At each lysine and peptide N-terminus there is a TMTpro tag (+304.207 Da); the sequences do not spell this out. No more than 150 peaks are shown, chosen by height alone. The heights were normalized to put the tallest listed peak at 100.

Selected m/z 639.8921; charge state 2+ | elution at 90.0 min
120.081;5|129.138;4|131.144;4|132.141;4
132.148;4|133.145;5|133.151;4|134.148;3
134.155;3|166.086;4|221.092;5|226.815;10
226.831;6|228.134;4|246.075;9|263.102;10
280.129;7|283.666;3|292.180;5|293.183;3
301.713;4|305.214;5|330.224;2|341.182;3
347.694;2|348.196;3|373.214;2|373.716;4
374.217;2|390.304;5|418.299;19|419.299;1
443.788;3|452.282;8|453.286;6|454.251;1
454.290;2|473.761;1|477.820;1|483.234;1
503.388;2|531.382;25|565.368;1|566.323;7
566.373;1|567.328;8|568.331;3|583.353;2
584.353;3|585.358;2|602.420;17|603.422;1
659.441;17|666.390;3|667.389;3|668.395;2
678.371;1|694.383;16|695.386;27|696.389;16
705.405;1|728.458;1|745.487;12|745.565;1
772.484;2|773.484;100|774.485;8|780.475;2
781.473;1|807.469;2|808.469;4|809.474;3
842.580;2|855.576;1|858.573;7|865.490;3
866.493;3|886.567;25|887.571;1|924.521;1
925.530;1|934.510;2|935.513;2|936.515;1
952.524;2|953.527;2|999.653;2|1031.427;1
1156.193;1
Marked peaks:
y1: 166.09
y2: 280.13
b1: 418.30
b2: 531.38
b3: 602.42
b4: 659.44
b5: 773.48
b6: 886.57
b7: 999.65
y2-NH3: 263.10
a1: 390.30
a2: 503.39
a5: 745.49
a6: 858.57
internal NI: 228.13
imm(F): 120.08
tag ion: 305.21
reporter ion: 129.14
reporter ion: 131.14
reporter ion: 132.14
reporter ion: 132.15
reporter ion: 133.15
reporter ion: 133.15
reporter ion: 134.15
reporter ion: 134.16
b1 M+1: 419.30
b3 M+1: 603.42
b5 M+1: 774.49
b6 M+1: 887.57
Leading candidate: IIAGNIINF
Certainty: confident, 99%
Runners-up: nothing close
Modifications: only the fixed ones; Calculated monoisotopic mass: 1277.7668 Da; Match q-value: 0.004; Residues whose order the peaks leave open: none

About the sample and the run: Protein cleavage by trypsin. Spectra were acquired on Orbitrap Fusion Lumos.